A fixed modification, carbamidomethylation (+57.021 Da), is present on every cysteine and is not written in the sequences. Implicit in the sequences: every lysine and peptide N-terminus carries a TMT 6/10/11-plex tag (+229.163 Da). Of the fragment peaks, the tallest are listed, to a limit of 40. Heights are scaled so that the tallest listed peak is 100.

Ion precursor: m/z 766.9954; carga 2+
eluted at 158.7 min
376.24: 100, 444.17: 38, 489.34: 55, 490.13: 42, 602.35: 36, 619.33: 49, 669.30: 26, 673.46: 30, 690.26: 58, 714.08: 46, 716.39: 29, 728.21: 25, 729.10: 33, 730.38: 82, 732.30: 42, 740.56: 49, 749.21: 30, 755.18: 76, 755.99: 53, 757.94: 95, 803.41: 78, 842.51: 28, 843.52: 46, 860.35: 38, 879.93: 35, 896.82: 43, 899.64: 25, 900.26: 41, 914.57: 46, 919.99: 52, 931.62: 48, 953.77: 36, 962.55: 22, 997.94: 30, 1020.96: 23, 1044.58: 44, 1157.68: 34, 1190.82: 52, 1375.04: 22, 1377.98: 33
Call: LFEAIGALIK [confident]
PTMs: only the fixed ones | Theoretical neutral mass: 1531.9743 Da | Precursor mass error: +1.2 ppm | Matched intensity: 52% | Termini: one end was not made by the enzyme | Order not shown by the fragments: F2-E3
Peaks accounted for: 376.24 (y1); 489.34 (y2); 602.35 (y3); 673.46 (y4); 730.38 (y5); 843.52 (y6); 914.57 (y7); 1190.82 (y9); 619.33 (b3); 690.26 (b4); 803.41 (b5); 860.35 (b6); 931.62 (b7); 1044.58 (b8); 1157.68 (b9); 842.51 (b6-H2O); 757.94 (p-H2O(2+))

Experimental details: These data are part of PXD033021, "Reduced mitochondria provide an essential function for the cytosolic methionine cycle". Organism(s): Paratrimastix pyriformis. Protease for the digest: trypsin. The mass spectrometer used was Orbitrap Fusion, with CID as the fragmentation method. MS2 resolution: low (0.5 m/z tolerance).